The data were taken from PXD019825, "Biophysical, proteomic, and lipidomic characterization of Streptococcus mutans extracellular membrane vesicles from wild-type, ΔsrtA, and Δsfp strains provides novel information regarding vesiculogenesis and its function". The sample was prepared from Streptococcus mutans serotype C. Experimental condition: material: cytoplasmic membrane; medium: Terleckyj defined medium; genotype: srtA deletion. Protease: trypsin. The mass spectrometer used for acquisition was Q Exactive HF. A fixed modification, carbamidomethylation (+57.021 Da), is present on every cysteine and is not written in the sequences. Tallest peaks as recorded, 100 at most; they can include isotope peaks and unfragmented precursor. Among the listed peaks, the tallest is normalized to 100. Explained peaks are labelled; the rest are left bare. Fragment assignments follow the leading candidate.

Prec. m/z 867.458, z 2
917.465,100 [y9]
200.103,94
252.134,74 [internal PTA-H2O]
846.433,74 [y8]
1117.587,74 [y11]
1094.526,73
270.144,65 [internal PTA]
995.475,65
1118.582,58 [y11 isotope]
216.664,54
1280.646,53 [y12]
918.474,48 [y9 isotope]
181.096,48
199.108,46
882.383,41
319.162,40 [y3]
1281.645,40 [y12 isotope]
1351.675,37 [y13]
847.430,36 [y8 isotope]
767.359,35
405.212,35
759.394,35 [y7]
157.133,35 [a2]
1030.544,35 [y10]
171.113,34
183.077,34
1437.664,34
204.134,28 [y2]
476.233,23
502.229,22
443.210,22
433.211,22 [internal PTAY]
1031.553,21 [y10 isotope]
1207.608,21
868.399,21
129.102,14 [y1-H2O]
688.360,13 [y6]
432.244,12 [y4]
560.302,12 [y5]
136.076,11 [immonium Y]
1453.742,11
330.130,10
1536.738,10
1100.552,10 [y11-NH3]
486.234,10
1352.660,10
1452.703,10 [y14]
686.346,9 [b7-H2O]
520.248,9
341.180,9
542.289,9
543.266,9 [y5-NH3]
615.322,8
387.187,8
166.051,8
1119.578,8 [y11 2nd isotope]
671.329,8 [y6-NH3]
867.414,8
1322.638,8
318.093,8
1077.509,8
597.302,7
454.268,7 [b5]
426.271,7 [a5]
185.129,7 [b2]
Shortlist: {"ALPTAYSIASAQQLN[+0.9840]GK": 0.99}
Modifications: deamidation on N15 | Elemental formula: C76H124N20O26 | Bonds covered: 14 of 16 | Source protein: Bifunctional purine biosynthesis protein PurH (purH, Q8DWK8) | Position in protein: 228-244 | Precursor neutral mass: 1732.901 Da